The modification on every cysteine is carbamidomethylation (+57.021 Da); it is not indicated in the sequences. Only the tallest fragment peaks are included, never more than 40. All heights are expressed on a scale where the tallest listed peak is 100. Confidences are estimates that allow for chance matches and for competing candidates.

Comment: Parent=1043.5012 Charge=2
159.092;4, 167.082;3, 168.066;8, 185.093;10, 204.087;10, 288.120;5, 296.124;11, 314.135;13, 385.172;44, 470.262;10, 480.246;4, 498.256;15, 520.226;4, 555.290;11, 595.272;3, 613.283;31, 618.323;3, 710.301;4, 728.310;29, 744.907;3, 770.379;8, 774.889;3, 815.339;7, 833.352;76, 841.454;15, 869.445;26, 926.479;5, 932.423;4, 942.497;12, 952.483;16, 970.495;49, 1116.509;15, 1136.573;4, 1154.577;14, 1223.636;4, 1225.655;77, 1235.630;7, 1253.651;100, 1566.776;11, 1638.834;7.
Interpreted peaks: 520.226 y5; 833.352 y8 +PSE; 932.423 y9 +V; 1116.509 y11 +PS; 555.290 b5; 770.379 b7 +SQ; 869.445 b8 +V; 970.495 b9 +T; 1154.577 b11 +PS; 1253.651 b12 +V; 1566.776 b15 +PSE; 815.339 y8-H2O; 952.483 b9-H2O; 1136.573 b11-H2O; 1235.630 b12-H2O; 618.323 b12-H2O++; 774.889 b15-H2O++; 841.454 a8; 942.497 a9; 1225.655 a12; 167.082 internal-PS-H2O; 185.093 internal-PS; 288.120 internal-SEA; 296.124 internal-PSE-H2O; 314.135 internal-PSE; 385.172 internal-PSEA; 498.256 internal-PSEAL; 613.283 internal-PSEALD
Putative IDs:
1) APETRSQVTPSVPSEALDDS, 90%
PTMs: none
Elemental formula: C86H140N24O36
Mass error: +0.8 ppm
Matched intensity: 87%
Cleavages seen: 7 of 19
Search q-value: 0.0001
Residues whose order the peaks leave open: A1-R5, S6-Q7, P10-S11, P13-E15, A16-S20

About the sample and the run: Proteolytic digestion was not part of the sample preparation. Recorded on Q Exactive.